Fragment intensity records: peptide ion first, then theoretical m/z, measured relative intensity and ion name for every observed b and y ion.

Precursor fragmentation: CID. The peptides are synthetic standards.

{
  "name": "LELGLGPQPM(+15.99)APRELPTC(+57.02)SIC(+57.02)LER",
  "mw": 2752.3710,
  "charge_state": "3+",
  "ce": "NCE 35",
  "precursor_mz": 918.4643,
  "x": [356.218, 413.239, 526.324, 568.265, 583.345, 688.871, 753.393, 808.456, 809.935, 815.906, 851.424, 973.468, 1037.498, 1086.024, 1114.535, 1123.582, 1135.523, 1171.077, 1199.587, 1256.130],
  "rel": [1, 3, 4, 3, 4, 1, 2, 5, 4, 9, 5, 39, 2, 76, 100, 1, 7, 10, 17, 8],
  "ion": ["b3+", "b4+", "b5+", "y9++", "b6+", "b13++", "b14++", "b8+", "b15++", "y13++", "y14++", "y16++", "y17++", "y18++", "y19++", "b11+", "y9+", "y20++", "y21++", "y22++"]
}

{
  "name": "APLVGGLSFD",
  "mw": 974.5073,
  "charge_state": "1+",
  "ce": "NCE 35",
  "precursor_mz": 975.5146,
  "x": [282.181, 368.145, 381.250, 438.271, 481.229, 495.293, 538.251, 595.272, 608.377, 694.341, 695.409, 807.425, 842.477, 904.477],
  "rel": [4, 4, 5, 9, 4, 10, 2, 25, 67, 40, 46, 17, 100, 18],
  "ion": ["b3+", "y3+", "b4+", "b5+", "y4+", "b6+", "y5+", "y6+", "b7+", "y7+", "b8+", "y8+", "b9+", "y9+"]
}

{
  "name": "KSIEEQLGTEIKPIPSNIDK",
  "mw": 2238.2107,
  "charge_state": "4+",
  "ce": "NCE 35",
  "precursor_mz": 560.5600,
  "x": [329.218, 337.179, 358.185, 414.727, 442.248, 443.237, 452.917, 458.261, 471.265, 485.268, 489.267, 493.761, 506.295, 508.959, 522.963, 551.645, 562.837, 576.299, 587.304, 614.825, 627.359, 660.033, 673.352, 675.369, 677.882, 678.872, 698.376, 706.393, 715.362, 727.398, 762.935, 783.940, 828.446, 883.488, 885.468],
  "rel": [2, 15, 10, 13, 2, 4, 3, 4, 4, 3, 2, 3, 2, 3, 4, 100, 1, 3, 8, 1, 6, 1, 15, 2, 9, 5, 31, 25, 26, 3, 6, 13, 6, 3, 1],
  "ion": ["b3+", "y6++", "b6++", "b7++", "y8++", "b8++", "b12+++", "b4+", "y13+++", "b13+++", "y4+", "b9++", "y9++", "y14+++", "b14+++", "y15+++", "y10++", "y5+", "b5+", "b11++", "y11++", "b18+++", "y6+", "y18+++", "y12++", "b12++", "b19+++", "y13++", "b6+", "b13++", "y14++", "b14++", "b7+", "y8+", "b8+"]
}

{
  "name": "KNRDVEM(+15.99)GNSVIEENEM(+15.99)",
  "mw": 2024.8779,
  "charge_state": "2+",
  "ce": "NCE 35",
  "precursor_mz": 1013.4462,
  "x": [514.273, 613.342, 667.224, 742.384, 744.859, 780.308, 809.380, 866.402, 889.420, 930.923, 946.441, 949.399, 1060.484, 1246.584, 1284.508, 1359.669, 1488.711, 1512.619, 1617.754],
  "rel": [10, 10, 10, 25, 10, 15, 10, 15, 15, 55, 5, 100, 10, 30, 10, 40, 15, 5, 10],
  "ion": ["b4+", "b5+", "y5+", "b6+", "b13++", "y6+", "b14++", "b15++", "b7+", "b16++", "b8+", "y16++", "b9+", "b11+", "y11+", "b12+", "b13+", "y13+", "b14+"]
}

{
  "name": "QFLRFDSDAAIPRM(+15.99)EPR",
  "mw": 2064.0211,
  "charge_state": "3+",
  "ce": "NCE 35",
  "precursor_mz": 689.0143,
  "x": [272.172, 273.163, 528.785, 540.759, 576.278, 629.814, 759.397, 760.862, 801.404, 807.415, 832.914, 897.436, 1009.474, 1151.548, 1264.632],
  "rel": [38, 4, 51, 1, 3, 8, 3, 4, 4, 10, 2, 100, 30, 2, 2],
  "ion": ["y2+", "b4++", "y9++", "b9++", "b10++", "y11++", "b13++", "y13++", "y6+", "b6+", "b14++", "b15++", "b8+", "b10+", "b11+"]
}

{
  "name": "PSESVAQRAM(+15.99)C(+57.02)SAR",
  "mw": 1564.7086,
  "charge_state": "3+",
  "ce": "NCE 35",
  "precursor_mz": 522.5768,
  "x": [167.098, 185.092, 314.135, 401.167, 428.220, 434.200, 493.219, 498.229, 500.235, 533.748, 571.272, 583.282, 617.271, 626.798, 640.254, 660.787, 691.319, 696.306, 699.331, 711.291, 734.835],
  "rel": [2, 6, 5, 4, 3, 6, 2, 9, 6, 24, 2, 13, 1, 54, 2, 2, 96, 2, 2, 4, 100],
  "ion": ["y3++", "b2+", "b3+", "b4+", "b8++", "y7++", "y4+", "y8++", "b5+", "y9++", "b6+", "y10++", "b11++", "y11++", "y5+", "b12++", "y12++", "b13++", "b7+", "y6+", "y13++"]
}

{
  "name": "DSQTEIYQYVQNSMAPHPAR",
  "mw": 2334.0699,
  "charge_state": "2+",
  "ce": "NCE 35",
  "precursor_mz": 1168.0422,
  "x": [343.209, 432.173, 480.268, 554.769, 561.215, 577.320, 604.304, 648.358, 674.299, 685.835, 749.865, 779.398, 831.396, 837.362, 866.430, 887.938, 952.460, 965.421, 980.473, 996.941, 1002.983, 1045.468, 1067.013, 1080.986, 1108.532, 1110.529, 1128.484, 1207.600, 1227.553, 1355.611, 1370.663, 1469.654, 1498.722, 1556.686, 1661.785, 1687.727, 1758.764, 1774.869, 1903.912, 1992.876],
  "rel": [11, 2, 5, 1, 8, 100, 1, 49, 13, 1, 2, 19, 13, 10, 43, 19, 10, 9, 59, 3, 15, 1, 3, 2, 88, 94, 28, 76, 17, 7, 78, 5, 48, 6, 63, 3, 12, 11, 2, 18],
  "ion": ["y3+", "b4+", "y4+", "y10++", "b5+", "y5+", "y11++", "y6+", "b6+", "y12++", "y13++", "y7+", "y14++", "b7+", "y8+", "y15++", "y16++", "b8+", "y9+", "b17++", "y17++", "b18++", "y18++", "b19++", "y10+", "y19++", "b9+", "y11+", "b10+", "b11+", "y12+", "b12+", "y13+", "b13+", "y14+", "b14+", "b15+", "y15+", "y16+", "b17+"]
}